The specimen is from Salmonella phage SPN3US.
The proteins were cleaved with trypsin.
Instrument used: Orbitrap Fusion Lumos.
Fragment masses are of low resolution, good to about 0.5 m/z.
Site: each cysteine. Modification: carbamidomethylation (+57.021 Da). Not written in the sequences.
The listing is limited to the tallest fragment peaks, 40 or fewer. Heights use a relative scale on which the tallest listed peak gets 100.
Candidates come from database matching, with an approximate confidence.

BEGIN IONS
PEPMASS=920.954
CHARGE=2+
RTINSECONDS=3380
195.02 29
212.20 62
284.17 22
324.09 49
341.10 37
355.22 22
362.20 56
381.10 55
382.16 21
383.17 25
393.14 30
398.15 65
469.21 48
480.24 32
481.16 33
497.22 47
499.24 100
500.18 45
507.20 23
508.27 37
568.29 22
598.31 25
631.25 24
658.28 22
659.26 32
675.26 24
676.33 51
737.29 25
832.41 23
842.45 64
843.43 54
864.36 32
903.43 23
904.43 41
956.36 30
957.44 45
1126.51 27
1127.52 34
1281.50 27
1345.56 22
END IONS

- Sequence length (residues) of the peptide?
  Residues: 18.

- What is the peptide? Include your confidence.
  NPEGVAM[Oxidation]GINPFVHGSAK, probability 99%

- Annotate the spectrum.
  362.20 y4, 499.24 y5, 598.31 y6, 842.45 y8, 956.36 y9, 1126.51 y11, 864.36 y17++, 212.20 b2, 341.10 b3, 398.15 b4, 497.22 b5, 568.29 b6, 195.02 b2-NH3, 324.09 b3-NH3, 381.10 b4-NH3, 480.24 b5-NH3, 469.21 a5, 500.18 y5 13C

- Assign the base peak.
  m/z 499.24 represents y5, namely the last 5 residues (HGSAK), charge 1+.

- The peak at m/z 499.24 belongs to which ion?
  m/z 499.24 is due to y5, that is, the last 5 residues (HGSAK), charge 1+.